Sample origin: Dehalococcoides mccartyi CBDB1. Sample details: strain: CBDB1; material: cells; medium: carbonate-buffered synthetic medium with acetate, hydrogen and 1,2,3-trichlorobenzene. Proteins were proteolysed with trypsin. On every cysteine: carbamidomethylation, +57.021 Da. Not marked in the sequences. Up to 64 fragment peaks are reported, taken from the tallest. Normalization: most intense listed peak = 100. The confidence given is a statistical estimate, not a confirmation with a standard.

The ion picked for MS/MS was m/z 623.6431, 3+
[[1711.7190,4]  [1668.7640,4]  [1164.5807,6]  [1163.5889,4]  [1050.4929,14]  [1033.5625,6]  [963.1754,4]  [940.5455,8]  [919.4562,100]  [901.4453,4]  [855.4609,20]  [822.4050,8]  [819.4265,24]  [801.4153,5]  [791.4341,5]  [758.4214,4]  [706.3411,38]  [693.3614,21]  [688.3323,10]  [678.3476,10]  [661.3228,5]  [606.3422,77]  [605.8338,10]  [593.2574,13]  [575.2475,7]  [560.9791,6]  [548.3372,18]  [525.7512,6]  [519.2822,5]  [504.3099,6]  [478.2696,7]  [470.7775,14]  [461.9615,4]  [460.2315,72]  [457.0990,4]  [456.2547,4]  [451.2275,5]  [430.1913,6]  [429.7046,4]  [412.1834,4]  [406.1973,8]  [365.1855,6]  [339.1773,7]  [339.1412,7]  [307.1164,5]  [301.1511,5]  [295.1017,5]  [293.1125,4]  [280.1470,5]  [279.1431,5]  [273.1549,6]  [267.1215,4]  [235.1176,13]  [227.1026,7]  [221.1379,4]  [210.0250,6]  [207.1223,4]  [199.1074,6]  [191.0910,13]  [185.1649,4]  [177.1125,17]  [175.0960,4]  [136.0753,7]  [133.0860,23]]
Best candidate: SGGVEYIIMPESQIM(ox)AK (prob. 90%); SGGIDYIIMPESQIM(ox)AK (prob. 5%)
More than one peptide fits the precursor and some of the fragments.
Formula: C81H133N19O27S2 | Calculated mass: 1867.9060 Da | Mass error: +0.8 ppm | Source protein: Co-chaperonin GroES (groES, A0A916KN43) | Protein positions: 79-95 | Species: Dehalococcoides mccartyi | Order not fixed by the main ion series: S1-V4, S12-Q13, M15-K17
Fragment assignments under the best match:
365.1855: y3
478.2696: y4
693.3614: y6
822.4050: y7
919.4562: y8
460.2315: y8^2
1050.4929: y9
525.7512: y9^2
1163.5889: y10
301.1511: b4
430.1913: b5
593.2574: b6
706.3411: b7
819.4265: b8
855.4609: y8-64
901.4453: y8-18
451.2275: y8-18^2
412.1834: b5-18
575.2475: b6-18
688.3323: b7-18
801.4153: b8-18
273.1549: a4
678.3476: a7
791.4341: a8
199.1074: internal PE-28
227.1026: internal PE
293.1125: internal EY
406.1973: internal EYI
519.2822: internal EYII
136.0753: immonium Y